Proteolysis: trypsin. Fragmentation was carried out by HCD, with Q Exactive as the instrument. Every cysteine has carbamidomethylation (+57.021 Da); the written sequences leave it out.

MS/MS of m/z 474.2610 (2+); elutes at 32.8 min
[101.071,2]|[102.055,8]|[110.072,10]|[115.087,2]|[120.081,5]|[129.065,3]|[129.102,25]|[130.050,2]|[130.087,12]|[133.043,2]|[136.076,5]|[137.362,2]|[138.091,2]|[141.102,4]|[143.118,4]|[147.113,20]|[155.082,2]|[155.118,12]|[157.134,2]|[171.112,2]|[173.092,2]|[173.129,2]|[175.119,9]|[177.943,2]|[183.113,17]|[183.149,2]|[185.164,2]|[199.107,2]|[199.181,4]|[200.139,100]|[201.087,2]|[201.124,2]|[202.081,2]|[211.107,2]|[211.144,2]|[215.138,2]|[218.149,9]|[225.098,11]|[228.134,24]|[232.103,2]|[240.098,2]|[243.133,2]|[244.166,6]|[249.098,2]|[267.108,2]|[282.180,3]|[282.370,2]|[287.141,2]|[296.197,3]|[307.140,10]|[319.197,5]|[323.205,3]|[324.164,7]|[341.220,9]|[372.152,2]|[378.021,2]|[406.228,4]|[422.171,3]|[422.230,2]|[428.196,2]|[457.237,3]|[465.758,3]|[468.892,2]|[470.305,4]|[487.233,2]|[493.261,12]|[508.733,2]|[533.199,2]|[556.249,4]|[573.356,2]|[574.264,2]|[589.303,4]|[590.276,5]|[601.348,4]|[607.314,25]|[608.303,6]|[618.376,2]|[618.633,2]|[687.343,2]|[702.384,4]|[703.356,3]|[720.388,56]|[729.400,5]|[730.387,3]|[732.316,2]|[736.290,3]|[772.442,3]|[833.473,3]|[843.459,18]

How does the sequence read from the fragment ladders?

At charge 2+, a precursor m/z of 474.2610 gives a neutral mass of 946.507 Da.

We read the y series from the C-terminus, starting from water plus a proton (19.018):
y1 147.113: +128.095 = K
y2 218.149: +71.036 = A
y3 319.197: +101.048 = T
y4 406.228: +87.031 = S
y5 493.261: +87.033 = S
y7 720.388: +227.127 = a gap that could be A + R, or L/I + N, or Q + V
y8 833.473: +113.085 = L/I
Whole peptide (MH+) minus the last y ion: 114.04 = N

Start at 1.007 (a proton) and follow the b series from the N-terminus:
b2 228.134: +227.127 = a gap that could be A + R, or L/I + N, or Q + V
b3 341.220: +113.086 = L/I

The complement of y 493.261 lies 114.04 from b 341.220: N

Record: peptide NLLNSSTAK, matched; mass 946.508 Da, calculated. The steps do not tell L from I, so the letters chosen there are not shown by the ladders.

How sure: secure, 99%
Peaks accounted for:
  129.102 y1-H2O
  130.087 y1-NH3
  147.113 y1
  155.082 internal TA-H2O
  173.092 internal TA
  200.139 a2
  201.124 y2-NH3
  202.081 internal NS
  211.107 b2-NH3
  218.149 y2
  228.134 b2
  319.197 y3
  323.205 b3-H2O
  341.220 b3
  406.228 y4
  493.261 y5
  590.276 y6-NH3
  702.384 y7-H2O
  703.356 y7-NH3
  720.388 y7
  833.473 y8